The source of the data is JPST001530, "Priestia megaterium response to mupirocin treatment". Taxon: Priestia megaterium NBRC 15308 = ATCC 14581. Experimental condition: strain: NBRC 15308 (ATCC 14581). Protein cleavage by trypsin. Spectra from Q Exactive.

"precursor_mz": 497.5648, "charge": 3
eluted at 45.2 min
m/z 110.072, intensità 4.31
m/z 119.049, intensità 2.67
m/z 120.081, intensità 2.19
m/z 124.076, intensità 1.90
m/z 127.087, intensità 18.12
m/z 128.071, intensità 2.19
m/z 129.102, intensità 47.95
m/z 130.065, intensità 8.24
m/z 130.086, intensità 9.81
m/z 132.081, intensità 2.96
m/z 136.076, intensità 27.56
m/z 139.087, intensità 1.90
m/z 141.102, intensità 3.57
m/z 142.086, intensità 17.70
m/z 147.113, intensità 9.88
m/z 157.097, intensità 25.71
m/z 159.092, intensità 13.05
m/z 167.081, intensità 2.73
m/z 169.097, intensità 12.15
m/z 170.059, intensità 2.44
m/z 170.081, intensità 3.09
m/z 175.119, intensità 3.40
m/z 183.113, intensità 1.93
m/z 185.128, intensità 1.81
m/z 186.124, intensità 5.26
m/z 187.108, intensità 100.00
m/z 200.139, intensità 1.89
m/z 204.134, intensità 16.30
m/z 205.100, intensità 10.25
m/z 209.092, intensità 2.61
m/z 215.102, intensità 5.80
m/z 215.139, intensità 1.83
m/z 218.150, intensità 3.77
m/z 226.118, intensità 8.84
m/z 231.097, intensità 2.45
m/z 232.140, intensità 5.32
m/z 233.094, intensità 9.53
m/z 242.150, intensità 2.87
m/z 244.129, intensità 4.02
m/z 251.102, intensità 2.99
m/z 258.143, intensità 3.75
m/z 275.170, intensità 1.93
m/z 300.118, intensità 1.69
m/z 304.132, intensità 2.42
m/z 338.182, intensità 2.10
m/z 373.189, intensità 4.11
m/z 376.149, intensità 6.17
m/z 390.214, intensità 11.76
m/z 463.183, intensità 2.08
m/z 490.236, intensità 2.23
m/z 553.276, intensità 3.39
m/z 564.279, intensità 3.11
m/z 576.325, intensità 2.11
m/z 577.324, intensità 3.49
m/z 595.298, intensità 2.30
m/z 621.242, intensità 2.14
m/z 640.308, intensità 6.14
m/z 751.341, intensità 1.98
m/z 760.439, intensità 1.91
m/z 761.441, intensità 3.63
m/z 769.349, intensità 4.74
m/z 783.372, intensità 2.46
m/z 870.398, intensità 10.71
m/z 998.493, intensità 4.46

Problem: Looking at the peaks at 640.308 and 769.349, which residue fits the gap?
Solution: The match is glutamate (E): gap 129.041, residue mass 129.043.

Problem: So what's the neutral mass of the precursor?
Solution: It comes to 1489.673 Da, via (m/z − 1.00728) × 3.

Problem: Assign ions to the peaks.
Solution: y1 (147.11), y2 (204.13), y3 (390.21), y4 (553.28), y5 (640.31), y6 (769.35), y7 (870.40), y8 (998.49), b2 (215.10), y1-H2O (129.10), y1-NH3 (130.09), y2-H2O (186.12), y3-NH3 (373.19), y6-H2O (751.34), a2 (187.11), internal TE (231.10), internal SY-H2O (233.09), internal DK (244.13), internal SY (251.10), Y immonium (136.08), W immonium (159.09)

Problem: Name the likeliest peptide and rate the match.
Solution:
#1 DVYDKTESYWGK - 99%

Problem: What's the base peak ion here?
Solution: m/z 187.108 is a2: the first 2 residues (DV), charge 1+, minus CO.

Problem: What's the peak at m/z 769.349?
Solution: Peak at m/z 769.349, assigned y6: the last 6 residues (ESYWGK), charge 1+.

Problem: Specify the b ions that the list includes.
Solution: b2.

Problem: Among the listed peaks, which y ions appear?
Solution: y1, y2, y3, y4, y5, y6, y7 and y8.